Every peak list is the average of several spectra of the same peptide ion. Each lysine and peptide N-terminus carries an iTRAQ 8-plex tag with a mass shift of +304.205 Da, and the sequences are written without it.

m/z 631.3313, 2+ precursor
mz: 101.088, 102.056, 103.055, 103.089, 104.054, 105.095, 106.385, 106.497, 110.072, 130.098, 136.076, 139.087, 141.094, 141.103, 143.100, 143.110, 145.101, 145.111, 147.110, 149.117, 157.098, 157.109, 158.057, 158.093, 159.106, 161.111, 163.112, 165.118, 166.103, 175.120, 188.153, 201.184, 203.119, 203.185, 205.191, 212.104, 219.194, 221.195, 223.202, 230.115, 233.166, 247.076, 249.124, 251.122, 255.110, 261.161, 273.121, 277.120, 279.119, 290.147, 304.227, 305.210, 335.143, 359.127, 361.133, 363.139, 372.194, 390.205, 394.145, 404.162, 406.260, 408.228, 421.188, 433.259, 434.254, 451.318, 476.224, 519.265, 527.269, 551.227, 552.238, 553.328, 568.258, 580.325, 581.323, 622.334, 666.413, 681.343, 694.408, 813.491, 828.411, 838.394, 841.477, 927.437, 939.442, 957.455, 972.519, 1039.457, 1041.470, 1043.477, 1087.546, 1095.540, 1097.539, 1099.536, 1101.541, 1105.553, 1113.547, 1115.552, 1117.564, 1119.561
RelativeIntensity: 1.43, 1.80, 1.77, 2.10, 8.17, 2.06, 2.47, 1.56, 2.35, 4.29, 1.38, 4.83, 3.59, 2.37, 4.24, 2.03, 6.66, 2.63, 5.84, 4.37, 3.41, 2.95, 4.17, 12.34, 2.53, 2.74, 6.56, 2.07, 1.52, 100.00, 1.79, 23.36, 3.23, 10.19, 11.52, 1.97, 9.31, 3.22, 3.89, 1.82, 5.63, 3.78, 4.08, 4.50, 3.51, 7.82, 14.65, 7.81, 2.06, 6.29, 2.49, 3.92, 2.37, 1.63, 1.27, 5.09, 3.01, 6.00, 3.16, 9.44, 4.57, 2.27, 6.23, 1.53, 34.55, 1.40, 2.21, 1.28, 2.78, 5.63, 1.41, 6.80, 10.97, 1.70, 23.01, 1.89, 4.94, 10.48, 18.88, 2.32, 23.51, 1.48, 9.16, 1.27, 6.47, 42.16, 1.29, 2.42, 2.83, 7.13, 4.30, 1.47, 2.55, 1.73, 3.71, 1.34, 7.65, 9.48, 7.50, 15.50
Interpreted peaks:
ion	m/z
immonium E	102.056
immonium M	104.054
y1-H2O	157.109
y1-NH3	158.093
y1	175.120
int(FL-CO)	233.166
int(MD)	247.076
int(FM-CO)	251.122
int(FL)	261.161
y2-NH3	273.121
int(FM)	279.119
y2	290.147
tag ion	305.210
int(FMD)	394.145
y3-NH3	404.162
a1	406.260
int(FLF)	408.228
y3	421.188
b1	434.254
y4-NH3	551.227
y4-NH3+i	552.238
a2	553.328
y4	568.258
b2	581.323
prec-H2O^2	622.334
a3	666.413
y5	681.343
b3	694.408
a4	813.491
y6	828.411
b4	841.477
b5	972.519
b6	1087.546
Peptide call: EFLFMDR (confident)
Mods: only the fixed ones
Molecular formula: C51[13C]7H88N13[15N]O15S
Theoretical neutral mass: 1260.6479 Da
Explained intensity: 53%
Bonds covered: 6 of 6
Species: Escherichia coli
Stretches of unproven order: none

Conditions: Species: Escherichia coli. Precursor fragmentation: HCD.